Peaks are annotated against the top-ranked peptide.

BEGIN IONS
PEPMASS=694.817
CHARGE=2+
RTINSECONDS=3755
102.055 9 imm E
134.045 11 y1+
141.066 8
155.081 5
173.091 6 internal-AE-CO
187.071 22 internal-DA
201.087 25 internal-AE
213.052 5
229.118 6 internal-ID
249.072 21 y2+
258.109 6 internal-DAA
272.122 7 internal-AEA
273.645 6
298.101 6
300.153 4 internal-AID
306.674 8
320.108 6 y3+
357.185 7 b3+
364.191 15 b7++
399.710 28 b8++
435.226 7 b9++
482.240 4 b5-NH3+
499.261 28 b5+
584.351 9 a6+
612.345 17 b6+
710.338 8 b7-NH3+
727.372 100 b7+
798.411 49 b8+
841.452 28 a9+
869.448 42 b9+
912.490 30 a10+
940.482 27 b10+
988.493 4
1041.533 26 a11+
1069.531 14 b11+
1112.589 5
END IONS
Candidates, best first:
1) RAEAAIDAAAEADD	near certain, 99%
Mods: none | Calculated mass: 1387.6216 Da | Backbone bonds with an ion: 10 of 13 | Neutral mass: 1387.619 Da | Residues the ladder does not order: R1-E3

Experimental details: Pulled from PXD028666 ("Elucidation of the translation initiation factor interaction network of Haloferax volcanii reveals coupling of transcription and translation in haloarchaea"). The sample under study is from Haloferax volcanii. Conditions of this sample: material: cytoplasmic extract, nickel affinity eluate; extract: His6-tag co-affinity isolation, tryptic digest. The peptides come from proteins digested with trypsin. The measurements used LTQ Orbitrap Velos as the mass spectrometer and HCD for fragmentation.